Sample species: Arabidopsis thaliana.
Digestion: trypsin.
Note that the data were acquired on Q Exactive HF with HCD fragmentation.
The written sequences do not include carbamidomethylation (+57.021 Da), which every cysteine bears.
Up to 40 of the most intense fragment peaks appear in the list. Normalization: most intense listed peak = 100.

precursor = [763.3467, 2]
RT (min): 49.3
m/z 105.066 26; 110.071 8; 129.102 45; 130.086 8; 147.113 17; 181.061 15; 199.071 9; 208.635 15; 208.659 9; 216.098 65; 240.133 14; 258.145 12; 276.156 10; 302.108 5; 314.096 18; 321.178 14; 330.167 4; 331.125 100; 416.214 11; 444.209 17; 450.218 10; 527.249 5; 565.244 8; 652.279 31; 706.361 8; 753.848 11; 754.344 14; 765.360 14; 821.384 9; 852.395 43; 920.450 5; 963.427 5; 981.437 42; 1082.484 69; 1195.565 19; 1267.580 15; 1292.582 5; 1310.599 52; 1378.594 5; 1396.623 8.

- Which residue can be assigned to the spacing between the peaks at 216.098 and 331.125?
  It works out to 115.027, which fits aspartate (D) (residue mass 115.027).

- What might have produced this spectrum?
  SQDLTESLSDESSK
Estimated confidence: very high, 99%
Competing matches: -

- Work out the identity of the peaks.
  129.10: y1-H2O
130.09: y1-NH3
147.11: y1
199.07: b2-NH3
216.10: b2
314.10: b3-NH3
321.18: y3
330.17: internal-DLT
331.13: b3
416.21: a4
444.21: b4
450.22: y4
527.25: b5-H2O
565.24: y5
652.28: y6
754.34: parent-H2O^2+
765.36: y7
852.40: y8
963.43: y9-H2O
981.44: y9
1082.48: y10
1195.57: y11
1292.58: y12-H2O
1310.60: y12

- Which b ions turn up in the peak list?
  b2, b3 and b4.